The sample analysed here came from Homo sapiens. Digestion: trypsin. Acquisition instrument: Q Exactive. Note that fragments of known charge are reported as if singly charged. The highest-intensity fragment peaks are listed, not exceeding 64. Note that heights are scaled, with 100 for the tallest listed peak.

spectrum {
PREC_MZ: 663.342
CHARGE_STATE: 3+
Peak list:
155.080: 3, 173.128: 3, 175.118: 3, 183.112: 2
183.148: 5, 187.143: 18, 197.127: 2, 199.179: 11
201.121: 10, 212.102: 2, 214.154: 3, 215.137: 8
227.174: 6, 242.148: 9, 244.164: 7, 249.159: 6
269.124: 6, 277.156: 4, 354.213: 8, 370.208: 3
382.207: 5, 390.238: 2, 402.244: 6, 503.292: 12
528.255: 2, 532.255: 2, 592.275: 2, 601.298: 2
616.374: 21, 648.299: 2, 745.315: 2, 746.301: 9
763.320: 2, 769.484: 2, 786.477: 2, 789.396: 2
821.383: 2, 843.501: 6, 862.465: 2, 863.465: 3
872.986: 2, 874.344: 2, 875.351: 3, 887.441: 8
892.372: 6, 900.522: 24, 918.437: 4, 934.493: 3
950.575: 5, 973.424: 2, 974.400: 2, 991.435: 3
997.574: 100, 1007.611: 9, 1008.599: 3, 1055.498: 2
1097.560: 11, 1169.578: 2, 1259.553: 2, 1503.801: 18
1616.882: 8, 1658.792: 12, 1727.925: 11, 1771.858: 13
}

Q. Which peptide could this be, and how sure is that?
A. QLYDNEEVPGGGIITGIGR
ID confidence: 99%
Runners-up: -

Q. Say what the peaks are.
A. int. PG 155.080, y1+ 175.118, int. IT-CO 187.143, int. VP 197.127, int. II-CO 199.179, int. PGG 212.102, a2+ 214.154, int. IT 215.137, int. II 227.174, b2+ 242.148, int. LY-CO 249.159, int. PGGG 269.124, int. LY 277.156, int. PGGGI 382.207, y4+ 402.244, y5+ 503.292, y6+ 616.374, b6-H2O+ 745.315, b6-NH3+ 746.301, b6+ 763.320, y8+ 786.477, y9+ 843.501, b7-H2O+ 874.344, b7+ 892.372, y10+ 900.522, b8-H2O+ 973.424, b8-NH3+ 974.400, b8+ 991.435, y11+ 997.574, b12+ 1259.553